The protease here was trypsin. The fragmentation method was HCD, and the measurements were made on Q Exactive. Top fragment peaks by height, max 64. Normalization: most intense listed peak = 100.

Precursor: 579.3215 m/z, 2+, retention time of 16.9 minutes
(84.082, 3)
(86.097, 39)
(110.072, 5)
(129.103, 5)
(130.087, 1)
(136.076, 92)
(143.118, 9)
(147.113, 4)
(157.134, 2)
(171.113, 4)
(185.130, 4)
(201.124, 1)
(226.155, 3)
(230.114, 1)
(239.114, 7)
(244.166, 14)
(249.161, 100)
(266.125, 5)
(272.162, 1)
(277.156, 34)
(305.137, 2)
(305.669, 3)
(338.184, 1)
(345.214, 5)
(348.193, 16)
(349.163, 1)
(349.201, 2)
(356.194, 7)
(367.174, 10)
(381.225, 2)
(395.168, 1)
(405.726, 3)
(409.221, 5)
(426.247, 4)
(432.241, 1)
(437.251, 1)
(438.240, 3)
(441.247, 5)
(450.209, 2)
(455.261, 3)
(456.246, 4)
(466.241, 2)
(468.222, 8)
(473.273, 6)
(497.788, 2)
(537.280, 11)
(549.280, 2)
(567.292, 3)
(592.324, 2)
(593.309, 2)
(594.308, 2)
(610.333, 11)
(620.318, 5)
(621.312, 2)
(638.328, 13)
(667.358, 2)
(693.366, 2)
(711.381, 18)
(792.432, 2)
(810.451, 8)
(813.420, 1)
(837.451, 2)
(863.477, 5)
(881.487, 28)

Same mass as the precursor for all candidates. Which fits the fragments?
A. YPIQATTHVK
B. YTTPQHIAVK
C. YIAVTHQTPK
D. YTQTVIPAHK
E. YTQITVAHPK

Candidate C: YIAVTHQTPK. Matches among the b and y ions: 2 for A, 2 for B, 15 for C, 2 for D and 4 for E.

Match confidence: firm
Peaks accounted for: 84.082 -> imm K-NH3, 86.097 -> imm L/I, 110.072 -> imm H, 129.103 -> y1-H2O, 130.087 -> y1-NH3, 136.076 -> imm Y, 143.118 -> int AV-CO, 147.113 -> y1, 157.134 -> int IA-CO, 171.113 -> int AV, 185.130 -> int IA, 201.124 -> int VT, 226.155 -> y2-H2O, 230.114 -> int QT, 239.114 -> int TH, 244.166 -> y2, 249.161 -> a2, 266.125 -> int HQ, 272.162 -> int AVT, 277.156 -> b2, 305.669 -> y5++, 338.184 -> int VTH, 345.214 -> y3, 348.193 -> b3, 349.163 -> int THQ-H2O, 356.194 -> y6++, 367.174 -> int THQ, 405.726 -> y7++, 409.221 -> int AVTH, 432.241 -> y8-H2O++, 441.247 -> y8++, 455.261 -> y4-H2O, 456.246 -> y4-NH3, 466.241 -> int VTHQ, 468.222 -> int THQT, 473.273 -> y4, 497.788 -> y9++, 592.324 -> y5-H2O, 593.309 -> y5-NH3, 610.333 -> y5, 667.358 -> b6-H2O, 693.366 -> y6-H2O, 711.381 -> y6, 792.432 -> y7-H2O, 810.451 -> y7, 863.477 -> y8-H2O, 881.487 -> y8